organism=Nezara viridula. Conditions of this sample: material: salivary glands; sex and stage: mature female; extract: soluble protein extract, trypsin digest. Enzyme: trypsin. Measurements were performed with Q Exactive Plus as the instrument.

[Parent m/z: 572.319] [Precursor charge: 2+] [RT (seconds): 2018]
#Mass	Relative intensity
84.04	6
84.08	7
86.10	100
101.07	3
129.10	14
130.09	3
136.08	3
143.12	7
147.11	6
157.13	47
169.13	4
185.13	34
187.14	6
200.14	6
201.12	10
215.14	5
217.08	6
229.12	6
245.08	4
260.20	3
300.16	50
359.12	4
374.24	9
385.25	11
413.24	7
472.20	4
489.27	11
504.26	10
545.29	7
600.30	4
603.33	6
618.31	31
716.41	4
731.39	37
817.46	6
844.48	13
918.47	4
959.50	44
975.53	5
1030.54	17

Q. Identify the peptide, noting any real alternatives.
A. LADLIEDNLK
How sure: 99%

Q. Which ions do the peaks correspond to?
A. 84.04 immonium E-H2O, 84.08 immonium K-NH3, 86.10 immonium L/I, 129.10 y1-H2O, 130.09 y1-NH3, 147.11 y1, 157.13 a2, 185.13 b2, 201.12 internal-DL-CO, 217.08 internal-ED-CO, 229.12 internal-DL, 245.08 internal-ED, 260.20 y2, 300.16 b3, 359.12 internal-EDN, 374.24 y3, 385.25 a4, 413.24 b4, 472.20 internal-IEDN, 489.27 y4, 600.30 y5-H2O, 618.31 y5, 731.39 y6, 844.48 y7, 959.50 y8, 1030.54 y9